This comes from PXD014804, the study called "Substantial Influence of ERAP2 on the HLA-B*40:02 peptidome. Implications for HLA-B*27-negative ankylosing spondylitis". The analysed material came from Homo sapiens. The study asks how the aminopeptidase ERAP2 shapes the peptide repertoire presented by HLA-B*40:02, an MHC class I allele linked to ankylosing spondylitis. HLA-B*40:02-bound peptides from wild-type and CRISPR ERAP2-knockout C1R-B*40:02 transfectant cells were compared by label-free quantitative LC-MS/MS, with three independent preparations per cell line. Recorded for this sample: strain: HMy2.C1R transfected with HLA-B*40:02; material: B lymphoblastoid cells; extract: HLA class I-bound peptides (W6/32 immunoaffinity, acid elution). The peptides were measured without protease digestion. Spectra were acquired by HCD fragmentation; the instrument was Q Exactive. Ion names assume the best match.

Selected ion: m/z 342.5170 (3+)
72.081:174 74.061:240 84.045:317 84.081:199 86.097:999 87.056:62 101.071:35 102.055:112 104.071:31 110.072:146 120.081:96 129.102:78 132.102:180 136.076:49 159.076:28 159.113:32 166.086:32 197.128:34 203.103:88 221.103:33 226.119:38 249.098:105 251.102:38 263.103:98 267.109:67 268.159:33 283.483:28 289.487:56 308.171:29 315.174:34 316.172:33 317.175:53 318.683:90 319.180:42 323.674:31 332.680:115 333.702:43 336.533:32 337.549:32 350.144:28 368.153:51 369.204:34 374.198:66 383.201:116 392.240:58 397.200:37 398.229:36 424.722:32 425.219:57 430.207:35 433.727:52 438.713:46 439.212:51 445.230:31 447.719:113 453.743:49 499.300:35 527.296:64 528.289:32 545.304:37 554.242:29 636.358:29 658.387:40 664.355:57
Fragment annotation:
74.061 → a1
84.045 → immonium E-H2O
86.097 → immonium L/I
101.071 → immonium Q
102.055 → immonium E
110.072 → immonium H
132.102 → y1
203.103 → a2
249.098 → internal EH-H2O
267.109 → internal EH
319.180 → b5^2
350.144 → b3-H2O
368.153 → b3
374.198 → b6-H2O^2
383.201 → b6^2
398.229 → y6^2
438.713 → b7-H2O^2
439.212 → b7-NH3^2
447.719 → b7^2
453.743 → y7-H2O^2
527.296 → y4-H2O
545.304 → y4
658.387 → y5
ID: TEHIRQEL
Confidence in the match: confident
Elemental formula: C43H72N14O15 | Precursor error: -1.0 ppm | Matched intensity: 58% | Cleavages seen: 6 of 7 | Precursor neutral mass: 1024.529 Da | Order taken from the database: T1-E2